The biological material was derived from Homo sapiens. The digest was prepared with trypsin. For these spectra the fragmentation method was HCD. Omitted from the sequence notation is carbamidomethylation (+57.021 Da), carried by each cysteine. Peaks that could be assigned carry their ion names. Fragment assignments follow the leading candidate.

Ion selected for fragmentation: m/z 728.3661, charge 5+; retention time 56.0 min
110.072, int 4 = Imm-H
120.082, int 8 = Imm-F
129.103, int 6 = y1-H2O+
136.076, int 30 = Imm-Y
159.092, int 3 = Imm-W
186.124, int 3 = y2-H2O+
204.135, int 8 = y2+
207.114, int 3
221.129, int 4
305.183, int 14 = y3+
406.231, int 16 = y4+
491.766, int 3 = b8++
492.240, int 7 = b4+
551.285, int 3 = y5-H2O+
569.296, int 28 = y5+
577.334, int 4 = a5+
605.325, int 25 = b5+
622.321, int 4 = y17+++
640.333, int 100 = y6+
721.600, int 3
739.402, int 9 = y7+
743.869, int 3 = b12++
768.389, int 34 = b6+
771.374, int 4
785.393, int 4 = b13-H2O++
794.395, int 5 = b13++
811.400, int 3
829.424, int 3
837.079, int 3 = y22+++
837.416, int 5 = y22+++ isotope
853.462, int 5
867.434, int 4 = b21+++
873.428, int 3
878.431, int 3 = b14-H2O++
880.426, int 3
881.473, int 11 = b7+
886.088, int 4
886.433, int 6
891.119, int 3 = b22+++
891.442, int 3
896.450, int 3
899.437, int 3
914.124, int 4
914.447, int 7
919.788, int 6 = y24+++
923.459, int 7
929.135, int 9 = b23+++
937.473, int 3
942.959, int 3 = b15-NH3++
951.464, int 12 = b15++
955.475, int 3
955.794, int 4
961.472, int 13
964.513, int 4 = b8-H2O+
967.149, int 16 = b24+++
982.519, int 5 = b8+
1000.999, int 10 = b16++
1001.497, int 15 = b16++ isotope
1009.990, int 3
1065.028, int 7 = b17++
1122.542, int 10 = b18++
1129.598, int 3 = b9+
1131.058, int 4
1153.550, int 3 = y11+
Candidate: RMGFLYLTFYGHTWQVQDKIDANNVAYTTGK
How sure: 0.99
Alternative assignments: n/a
PTMs: none
Intensity explained: 83%
From protein: Gamma-butyrobetaine dioxygenase (BBOX1, O75936)
Protein positions: 168-198
Organism: Homo sapiens